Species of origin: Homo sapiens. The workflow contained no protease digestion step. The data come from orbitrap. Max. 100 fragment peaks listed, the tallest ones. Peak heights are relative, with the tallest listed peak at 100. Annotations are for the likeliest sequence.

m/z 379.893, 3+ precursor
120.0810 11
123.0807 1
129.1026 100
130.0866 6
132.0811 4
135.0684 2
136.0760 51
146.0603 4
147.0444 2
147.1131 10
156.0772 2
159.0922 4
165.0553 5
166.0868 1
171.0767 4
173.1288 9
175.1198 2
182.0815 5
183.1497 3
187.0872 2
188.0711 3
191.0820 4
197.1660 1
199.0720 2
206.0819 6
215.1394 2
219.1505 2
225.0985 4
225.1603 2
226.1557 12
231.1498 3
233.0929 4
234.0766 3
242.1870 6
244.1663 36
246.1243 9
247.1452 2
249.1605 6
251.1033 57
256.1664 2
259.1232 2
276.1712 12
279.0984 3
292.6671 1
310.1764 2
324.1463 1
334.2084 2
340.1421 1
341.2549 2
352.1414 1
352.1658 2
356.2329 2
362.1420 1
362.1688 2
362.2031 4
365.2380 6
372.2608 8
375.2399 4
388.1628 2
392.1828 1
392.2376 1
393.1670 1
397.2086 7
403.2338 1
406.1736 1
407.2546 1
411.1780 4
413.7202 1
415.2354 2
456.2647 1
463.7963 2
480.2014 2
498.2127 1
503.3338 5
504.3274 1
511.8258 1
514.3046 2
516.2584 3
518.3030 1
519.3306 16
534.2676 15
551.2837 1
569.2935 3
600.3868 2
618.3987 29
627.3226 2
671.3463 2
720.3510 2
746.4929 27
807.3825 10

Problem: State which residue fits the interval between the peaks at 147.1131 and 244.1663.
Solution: Observed difference: 97.0532. Matching residue: proline (P). Residue mass: 97.0528.

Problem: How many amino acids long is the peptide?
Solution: 9 residues long.

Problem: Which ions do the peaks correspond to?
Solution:
m/z 120.08: imm(F)
m/z 129.10: y1-H2O+
m/z 130.09: y1-NH3+
m/z 136.08: imm(Y)
m/z 147.11: y1+
m/z 219.15: internal-VF-CO
m/z 226.16: y2-H2O+
m/z 242.19: internal-IK
m/z 244.17: y2+
m/z 247.15: internal-VF
m/z 251.10: a2+
m/z 276.17: internal-FK
m/z 279.10: b2+
m/z 310.18: b5++
m/z 341.25: internal-IKV
m/z 365.24: y6-NH3++
m/z 372.26: y3+
m/z 375.24: internal-KVF
m/z 392.18: b3+
m/z 503.33: internal-KVFK
m/z 511.83: y8++
m/z 519.33: y4+
m/z 618.40: y5+
m/z 746.49: y6+

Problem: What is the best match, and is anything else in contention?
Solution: DYIKVFKPK (99%)

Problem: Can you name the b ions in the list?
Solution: b2, b3 and b5.